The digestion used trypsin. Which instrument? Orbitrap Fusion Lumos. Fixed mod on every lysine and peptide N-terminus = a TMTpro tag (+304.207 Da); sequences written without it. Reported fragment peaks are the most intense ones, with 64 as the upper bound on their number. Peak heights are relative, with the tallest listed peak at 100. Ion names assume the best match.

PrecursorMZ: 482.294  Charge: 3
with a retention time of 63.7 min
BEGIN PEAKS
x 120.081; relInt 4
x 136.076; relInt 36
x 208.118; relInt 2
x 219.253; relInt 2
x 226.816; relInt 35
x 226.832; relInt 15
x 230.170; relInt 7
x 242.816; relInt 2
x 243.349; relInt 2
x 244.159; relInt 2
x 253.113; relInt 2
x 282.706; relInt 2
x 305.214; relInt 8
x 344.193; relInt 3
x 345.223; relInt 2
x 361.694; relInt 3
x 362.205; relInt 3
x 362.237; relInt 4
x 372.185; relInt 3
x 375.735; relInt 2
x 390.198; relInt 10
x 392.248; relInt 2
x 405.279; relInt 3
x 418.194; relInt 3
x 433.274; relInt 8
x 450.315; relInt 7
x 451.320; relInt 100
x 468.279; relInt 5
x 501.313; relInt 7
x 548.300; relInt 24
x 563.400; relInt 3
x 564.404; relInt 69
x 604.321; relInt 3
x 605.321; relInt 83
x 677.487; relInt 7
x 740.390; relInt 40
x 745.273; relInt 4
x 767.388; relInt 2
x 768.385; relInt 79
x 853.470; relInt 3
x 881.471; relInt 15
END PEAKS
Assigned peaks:
y1 451.320
b4 605.321
b5 768.385
y2 564.404
a5 740.390
immonium Y 136.076
b3 548.300
b6 881.471
b2 433.274
intact tag 305.214
y3 677.487
b1 362.237
a6 853.470
a2 405.279
y2²⁺ 282.706
Leading candidate: GADGYLLK
Confidence: almost certain
Other possibilities: none close
Modifications: only the fixed ones | Calculated mass: 1443.8583 Da | Matched intensity: 78% | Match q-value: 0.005 | Residues the ladder does not order: none